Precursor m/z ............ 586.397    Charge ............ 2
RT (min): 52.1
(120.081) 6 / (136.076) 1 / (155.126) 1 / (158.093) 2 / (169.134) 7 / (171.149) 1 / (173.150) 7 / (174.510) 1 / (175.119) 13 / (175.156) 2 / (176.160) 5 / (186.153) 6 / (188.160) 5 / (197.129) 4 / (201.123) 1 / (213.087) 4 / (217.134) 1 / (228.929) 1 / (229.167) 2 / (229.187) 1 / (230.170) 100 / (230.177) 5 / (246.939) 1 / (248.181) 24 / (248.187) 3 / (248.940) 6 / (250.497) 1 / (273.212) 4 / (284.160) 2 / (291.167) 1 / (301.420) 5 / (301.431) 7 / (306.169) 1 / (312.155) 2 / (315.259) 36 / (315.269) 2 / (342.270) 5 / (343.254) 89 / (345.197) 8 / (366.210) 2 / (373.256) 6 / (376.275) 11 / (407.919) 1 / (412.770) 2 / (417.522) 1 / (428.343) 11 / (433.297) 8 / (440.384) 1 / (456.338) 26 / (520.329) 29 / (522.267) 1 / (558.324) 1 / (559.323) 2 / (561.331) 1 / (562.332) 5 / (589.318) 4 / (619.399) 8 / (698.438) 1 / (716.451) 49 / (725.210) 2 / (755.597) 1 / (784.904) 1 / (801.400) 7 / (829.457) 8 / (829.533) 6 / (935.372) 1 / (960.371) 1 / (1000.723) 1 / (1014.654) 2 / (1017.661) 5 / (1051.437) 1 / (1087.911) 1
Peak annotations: y1 +K(tmt) = 376.275; y2 +G = 433.297; y3 +S = 520.329; y4 +V = 619.399; y5 +P = 716.451; y6 +I = 829.533; b1 +(tmt)-L = 343.254; b2 +I = 456.338; y5-H2O = 698.438; a1 = 315.259; a2 = 428.343; int PV-CO = 169.134; int PV = 197.129; int PVS = 284.160; whole tag = 230.170
Match: (tmt)-LIPVSGK(tmt)
ID confidence: 0.99
Chemical formula: C49[13C]8H100N10[15N]2O13
Share of listed intensity explained: 67%
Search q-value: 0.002
Taxon: Mus musculus
Apparently also in the isolation window: (tmt)-DPFPDVVR/2 at m/z 587.33, with y1 = 175.119; y3 = 373.256; b3 = 589.318; b5 = 801.400; y7 = 829.457

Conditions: The sample comes from Mus musculus. The sample: run type: fraction series; material: hippocampus; time: 12 months of age; extract: RIPA-insoluble fraction (8 M urea, 2% SDS); tmt mix: wild type and N40K transgenic; fraction: 35. Protease used: trypsin. The mass spectrometer used was Q Exactive HF, with HCD as the fragmentation method.